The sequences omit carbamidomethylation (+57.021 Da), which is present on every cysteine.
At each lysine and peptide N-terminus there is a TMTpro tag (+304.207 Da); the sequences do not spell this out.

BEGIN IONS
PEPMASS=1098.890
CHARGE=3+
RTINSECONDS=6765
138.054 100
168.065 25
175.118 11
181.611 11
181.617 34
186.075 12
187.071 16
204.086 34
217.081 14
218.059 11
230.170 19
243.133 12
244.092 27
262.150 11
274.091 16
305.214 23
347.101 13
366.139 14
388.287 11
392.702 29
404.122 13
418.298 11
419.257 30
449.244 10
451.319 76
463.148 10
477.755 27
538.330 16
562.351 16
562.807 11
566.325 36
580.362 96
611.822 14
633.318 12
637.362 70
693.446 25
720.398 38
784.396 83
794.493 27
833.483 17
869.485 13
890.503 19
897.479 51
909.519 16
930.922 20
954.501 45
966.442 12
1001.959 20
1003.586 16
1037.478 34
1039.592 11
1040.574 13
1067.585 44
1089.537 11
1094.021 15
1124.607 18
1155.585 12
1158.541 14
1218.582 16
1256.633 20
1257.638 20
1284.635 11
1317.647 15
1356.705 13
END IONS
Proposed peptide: NFAM(+15.99)IGLGCGEGGEIIVTDMDTIEK (0.99)
Mods: oxidation on M4 | Chemical formula: C129[13C]14H234N30[15N]4O47S3 | Theoretical neutral mass: 3293.6479 Da | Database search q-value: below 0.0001 | From protein: Ubiquitin-like modifier-activating enzyme 1 (UBA1, P22314) | Location: 486-510 | Stretches of unproven order: G10-V17, D19-M20
Assignments: internal-GE = 187.071, internal-TD = 217.081, internal-GC = 218.059, internal-EI = 243.133, internal-GEG = 244.092, whole tag = 305.214, internal-CGE = 347.101, internal-GCGE = 404.122, b(1) = 419.257, y(1) = 451.319, internal-TDMD = 463.148, a(2) = 538.330, y(2)-H2O = 562.351, b(2) = 566.325, y(2) = 580.362, b(3) = 637.362, y(3) = 693.446, b(4)-CH4SO = 720.398, b(4) = 784.396, y(4) = 794.493, b(5)-CH4SO = 833.483, a(5) = 869.485, b(6)-CH4SO = 890.503, b(5) = 897.479, y(5) = 909.519, b(6) = 954.501, b(7)-CH4SO = 1003.586, a(7) = 1039.592, b(7) = 1067.585, b(8) = 1124.607, y(7) = 1155.585, y(8) = 1256.633, y(8) isotope = 1257.638, b(9) = 1284.635

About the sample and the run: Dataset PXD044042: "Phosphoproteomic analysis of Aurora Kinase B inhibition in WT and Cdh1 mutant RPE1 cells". The sample analysed here came from Homo sapiens. Sample conditions: strain: RPE1; material: cells; tmt mix: wild type and Cdh1 mutant, barasertib and untreated. enzyme=trypsin. MS/MS on Orbitrap Eclipse, fragmentation by HCD.